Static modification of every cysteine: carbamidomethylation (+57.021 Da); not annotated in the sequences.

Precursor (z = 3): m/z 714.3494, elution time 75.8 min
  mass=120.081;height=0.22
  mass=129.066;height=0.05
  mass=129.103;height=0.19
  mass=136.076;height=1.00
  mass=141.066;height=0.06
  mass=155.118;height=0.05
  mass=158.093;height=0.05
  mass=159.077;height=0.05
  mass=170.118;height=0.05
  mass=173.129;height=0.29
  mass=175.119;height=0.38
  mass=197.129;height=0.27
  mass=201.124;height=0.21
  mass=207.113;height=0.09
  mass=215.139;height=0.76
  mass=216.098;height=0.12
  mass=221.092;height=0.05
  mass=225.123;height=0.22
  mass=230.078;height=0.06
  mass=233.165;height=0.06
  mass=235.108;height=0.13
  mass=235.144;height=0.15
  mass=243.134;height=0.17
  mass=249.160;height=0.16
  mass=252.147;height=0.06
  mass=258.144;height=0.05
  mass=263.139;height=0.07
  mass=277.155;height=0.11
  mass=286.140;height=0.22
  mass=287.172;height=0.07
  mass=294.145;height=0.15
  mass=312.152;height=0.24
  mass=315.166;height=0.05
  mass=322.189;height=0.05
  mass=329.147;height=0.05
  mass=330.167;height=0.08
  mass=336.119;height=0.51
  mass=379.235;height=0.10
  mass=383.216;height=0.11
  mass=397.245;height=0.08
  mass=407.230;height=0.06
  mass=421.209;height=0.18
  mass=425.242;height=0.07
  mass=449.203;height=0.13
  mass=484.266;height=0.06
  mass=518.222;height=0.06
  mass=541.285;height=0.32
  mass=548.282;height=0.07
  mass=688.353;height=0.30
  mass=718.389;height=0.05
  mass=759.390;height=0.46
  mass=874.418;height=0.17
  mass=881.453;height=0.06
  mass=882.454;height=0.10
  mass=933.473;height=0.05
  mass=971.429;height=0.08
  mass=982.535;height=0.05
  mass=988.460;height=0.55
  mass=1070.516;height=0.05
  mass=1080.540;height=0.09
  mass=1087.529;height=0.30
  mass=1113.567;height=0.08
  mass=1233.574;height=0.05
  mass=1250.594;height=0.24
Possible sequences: {"ELSLYGDIYVNDAFGTAHR": 0.99}
Mods: none | Calculated mass: 2140.0225 Da | Precursor error: +1.8 ppm | Share of listed intensity explained: 75% | Bond coverage: 12 of 18 | Stretches of unproven order: E1-L2, L4-I8, A17-H18
Annotation:
m/z 120.081: Imm-F
m/z 136.076: Imm-Y
m/z 141.066: internal GT-H2O
m/z 158.093: y1-NH3
m/z 159.077: internal GT
m/z 173.129: internal LS-CO
m/z 175.119: y1
m/z 201.124: internal LS
m/z 215.139: a2
m/z 221.092: internal YG
m/z 225.123: b2-H2O
m/z 230.078: internal ND
m/z 235.144: internal YV-CO
m/z 243.134: b2
m/z 249.160: internal LY-CO
m/z 263.139: internal YV
m/z 277.155: internal LY
m/z 286.140: internal GDI
m/z 329.147: internal VND
m/z 330.167: b3
m/z 336.119: internal YGD
m/z 383.216: y3
m/z 421.209: internal SLYG
m/z 425.242: b4-H2O
m/z 449.203: internal LYGD
m/z 484.266: y4
m/z 541.285: y5
m/z 688.353: y6
m/z 759.390: y7
m/z 874.418: y8
m/z 971.429: y9-NH3
m/z 988.460: y9
m/z 1087.529: y10
m/z 1233.574: y11-NH3
m/z 1250.594: y11

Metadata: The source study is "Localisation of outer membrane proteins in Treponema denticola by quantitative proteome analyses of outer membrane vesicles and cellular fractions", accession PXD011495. Species sampled: Treponema denticola ATCC 35405. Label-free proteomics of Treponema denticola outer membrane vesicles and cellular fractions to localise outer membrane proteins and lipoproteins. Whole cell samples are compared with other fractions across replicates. Recorded for this sample: strain: ATCC 35405. enzyme=trypsin. Instrument: Q Exactive; fragmentation: HCD.